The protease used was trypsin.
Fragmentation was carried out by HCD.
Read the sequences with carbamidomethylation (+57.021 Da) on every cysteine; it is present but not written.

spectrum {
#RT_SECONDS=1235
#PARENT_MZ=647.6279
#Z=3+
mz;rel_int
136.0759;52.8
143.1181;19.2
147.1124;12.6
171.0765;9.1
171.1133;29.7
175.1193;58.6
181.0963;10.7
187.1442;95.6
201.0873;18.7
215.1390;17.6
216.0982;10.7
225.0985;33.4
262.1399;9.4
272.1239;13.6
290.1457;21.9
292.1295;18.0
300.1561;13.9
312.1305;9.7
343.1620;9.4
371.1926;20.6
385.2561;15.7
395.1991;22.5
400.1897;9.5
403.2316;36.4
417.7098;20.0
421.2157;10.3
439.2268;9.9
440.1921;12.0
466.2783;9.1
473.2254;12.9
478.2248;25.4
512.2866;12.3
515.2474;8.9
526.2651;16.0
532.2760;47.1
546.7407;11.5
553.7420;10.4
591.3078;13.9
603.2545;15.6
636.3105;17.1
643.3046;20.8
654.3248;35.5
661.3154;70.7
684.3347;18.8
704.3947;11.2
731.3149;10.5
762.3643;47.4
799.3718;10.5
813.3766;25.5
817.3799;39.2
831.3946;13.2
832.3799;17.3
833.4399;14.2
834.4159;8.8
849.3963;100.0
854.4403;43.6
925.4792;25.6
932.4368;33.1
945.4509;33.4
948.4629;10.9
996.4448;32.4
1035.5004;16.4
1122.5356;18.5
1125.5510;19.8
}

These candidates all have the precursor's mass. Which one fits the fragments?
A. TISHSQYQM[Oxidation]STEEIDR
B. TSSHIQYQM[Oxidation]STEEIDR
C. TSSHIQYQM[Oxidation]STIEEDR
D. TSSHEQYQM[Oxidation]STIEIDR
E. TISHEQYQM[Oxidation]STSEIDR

A, sequence TISHSQYQM[Oxidation]STEEIDR.

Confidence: near certain, 99%
Fragment matches: 136.0759 [imm. Y], 175.1193 [y(1)+], 187.1442 [a(2)+], 215.1390 [b(2)+], 216.0982 [internal SQ], 225.0985 [internal SH], 290.1457 [y(2)+], 292.1295 [internal QY], 312.1305 [internal SHS], 400.1897 [b(7)-H2O++], 403.2316 [y(3)+], 421.2157 [b(4)-H2O+], 439.2268 [b(4)+], 440.1921 [internal SHSQ], 473.2254 [b(8)++], 515.2474 [y(4)-NH3+], 526.2651 [b(5)+], 532.2760 [y(4)+], 546.7407 [b(9)++], 553.7420 [y(9)-H2O++], 636.3105 [b(6)-H2O+], 643.3046 [y(5)-H2O+], 654.3248 [b(6)+], 661.3154 [y(5)+], 762.3643 [y(6)+], 799.3718 [b(7)-H2O+], 817.3799 [b(7)+], 831.3946 [y(7)-H2O+], 832.3799 [y(7)-NH3+], 849.3963 [y(7)+], 932.4368 [y(8)-CH4SO+], 945.4509 [b(8)+], 996.4448 [y(8)+]
Probable second peptide in the scan: VAEAAGLGDHIDK, 2+, precursor 648.33. Ions: 147.1124 [y(1)+], 171.1133 [b(2)+], 262.1399 [y(2)+], 300.1561 [b(3)+], 371.1926 [b(4)+], 512.2866 [y(4)+], 684.3347 [y(6)+], 854.4403 [y(8)+], 925.4792 [y(9)+], 1125.5510 [y(11)+]